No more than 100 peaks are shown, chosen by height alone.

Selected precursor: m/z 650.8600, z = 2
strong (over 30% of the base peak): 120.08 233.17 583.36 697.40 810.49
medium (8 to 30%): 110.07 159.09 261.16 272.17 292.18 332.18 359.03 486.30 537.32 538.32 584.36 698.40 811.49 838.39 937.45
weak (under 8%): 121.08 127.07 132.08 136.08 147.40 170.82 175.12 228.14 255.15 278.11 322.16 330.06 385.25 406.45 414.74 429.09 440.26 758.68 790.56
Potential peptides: {"YNNVINPTLPR": "99%"}
Modifications: none
Theoretical neutral mass: 1299.6935 Da
Matched intensity: 56%
Cleavages seen: 8 of 10
Taxon: Homo sapiens
Measured neutral mass: 1299.705 Da
Ions assigned:
136.08	immonium Y
175.12	y1+
228.14	int. IN
255.15	y2-NH3+
272.17	y2+
278.11	b2+
292.18	y5++
385.25	y3+
486.30	y4+
583.36	y5+
584.36	y5+ 13C
697.40	y6+
698.40	y6+ 13C
810.49	y7+
811.49	y7+ 13C

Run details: Species: Homo sapiens. The fragmentation method was HCD.